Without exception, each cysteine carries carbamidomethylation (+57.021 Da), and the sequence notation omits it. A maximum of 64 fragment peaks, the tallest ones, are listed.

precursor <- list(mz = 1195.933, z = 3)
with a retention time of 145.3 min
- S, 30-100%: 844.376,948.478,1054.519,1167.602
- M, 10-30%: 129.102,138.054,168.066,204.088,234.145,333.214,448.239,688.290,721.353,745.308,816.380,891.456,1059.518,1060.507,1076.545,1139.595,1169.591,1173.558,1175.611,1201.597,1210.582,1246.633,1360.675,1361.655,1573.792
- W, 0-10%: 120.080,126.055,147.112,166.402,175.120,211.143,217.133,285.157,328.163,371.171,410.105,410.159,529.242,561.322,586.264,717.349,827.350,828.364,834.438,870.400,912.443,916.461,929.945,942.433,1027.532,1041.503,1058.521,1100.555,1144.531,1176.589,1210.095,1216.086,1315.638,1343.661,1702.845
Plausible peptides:
#1 LCNYHGVPLIPFGSGTGLEGGVNAVQGGLCLDVSK	0.99
Monoisotopic mass: 3584.7756 Da | Bonds covered: 21 of 34 | Protein match: Probable D-lactate dehydrogenase, mitochondrial (DPMN_171111, A0A9D4IDV7) | Residues: 70-104 | Precursor neutral mass: 3584.777 Da | Residues the ladder does not order: L1-H5, P8-L9, P11-G13, S14-L18, G20-V22
Labelled peaks: [(147.11, "y1"), (234.15, "y2"), (333.21, "y3"), (448.24, "y4"), (561.32, "y5"), (721.35, "y6"), (834.44, "y7"), (891.46, "y8"), (948.48, "y9"), (1076.55, "y10"), (1175.61, "y11"), (1246.63, "y12"), (1360.68, "y13"), (1573.79, "y16"), (1702.85, "y17"), (1059.52, "y22++"), (1210.10, "y25++"), (688.29, "b5"), (745.31, "b6"), (844.38, "b7"), (1054.52, "b9"), (1167.60, "b10"), (129.10, "y1-H2O"), (1058.52, "y10-H2O"), (1343.66, "y13-NH3"), (1201.60, "y25-NH3++"), (827.35, "b7-NH3"), (816.38, "a7"), (1139.60, "a10"), (211.14, "int. PL"), (285.16, "int. VNA"), (328.16, "int. GGVN"), (120.08, "immonium F")]

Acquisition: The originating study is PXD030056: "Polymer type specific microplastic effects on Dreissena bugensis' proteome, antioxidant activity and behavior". The sample derives from Dreissena rostriformis bugensis. Quagga mussels (Dreissena bugensis) were exposed for nine days to microplastic particles of polyamide, polyethylene terephthalate, polystyrene or polylactic acid, or to ground mussel shell as a natural particle control. Behaviour, antioxidant enzyme activity and the digestive gland proteome were compared between exposure groups. Conditions of this sample: material: digestive gland. The sample was digested using trypsin. Source instrument: Q Exactive HF-X.